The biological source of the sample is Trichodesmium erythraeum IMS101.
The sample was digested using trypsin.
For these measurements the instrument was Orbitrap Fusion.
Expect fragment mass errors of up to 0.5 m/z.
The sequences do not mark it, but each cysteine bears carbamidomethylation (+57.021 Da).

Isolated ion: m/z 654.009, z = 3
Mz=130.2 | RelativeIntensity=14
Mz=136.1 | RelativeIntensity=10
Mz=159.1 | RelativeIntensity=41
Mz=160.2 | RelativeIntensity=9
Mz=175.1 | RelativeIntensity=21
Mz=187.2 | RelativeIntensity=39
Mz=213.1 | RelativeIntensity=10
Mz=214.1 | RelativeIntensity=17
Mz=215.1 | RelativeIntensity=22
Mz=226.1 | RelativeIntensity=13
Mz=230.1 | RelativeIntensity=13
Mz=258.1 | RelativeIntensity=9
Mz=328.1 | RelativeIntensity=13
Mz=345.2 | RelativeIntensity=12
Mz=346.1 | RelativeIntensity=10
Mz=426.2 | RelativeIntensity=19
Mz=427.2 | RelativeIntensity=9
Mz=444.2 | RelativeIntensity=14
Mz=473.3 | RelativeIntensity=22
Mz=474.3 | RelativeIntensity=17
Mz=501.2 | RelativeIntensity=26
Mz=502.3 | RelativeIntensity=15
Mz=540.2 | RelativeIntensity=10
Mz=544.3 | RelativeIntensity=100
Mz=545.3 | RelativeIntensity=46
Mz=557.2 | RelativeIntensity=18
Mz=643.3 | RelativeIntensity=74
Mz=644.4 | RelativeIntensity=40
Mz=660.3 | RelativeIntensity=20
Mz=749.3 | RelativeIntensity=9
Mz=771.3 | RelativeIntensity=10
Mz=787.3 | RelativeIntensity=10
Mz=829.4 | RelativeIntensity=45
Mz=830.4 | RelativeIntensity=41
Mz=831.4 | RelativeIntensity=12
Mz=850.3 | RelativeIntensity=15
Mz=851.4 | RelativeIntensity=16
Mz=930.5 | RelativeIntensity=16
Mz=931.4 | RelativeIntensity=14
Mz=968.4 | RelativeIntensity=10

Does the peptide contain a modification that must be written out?
Nope.

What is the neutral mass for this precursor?
Take the m/z, subtract 1.00728, multiply what remains by 3, and you get 1959.005 Da.

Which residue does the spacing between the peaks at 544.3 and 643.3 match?
Between the peaks lies a gap of 99.0, matching valine (V), for which the residue mass is 99.1.

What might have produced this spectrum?
  TLTQITEDQTWVAQAVR | 0.99

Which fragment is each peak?
175.1 [y1], 345.2 [y3], 473.3 [y4], 544.3 [y5], 643.3 [y6], 829.4 [y7], 930.5 [y8], 215.1 [b2], 444.2 [b4], 787.3 [b7], 328.1 [y3-NH3], 426.2 [b4-H2O], 540.2 [b5-NH3], 187.2 [a2], 557.2 [b5 or b10-H2O^2], 159.1 [imm. W], 545.3 [y5 M+1], 644.4 [y6 M+1]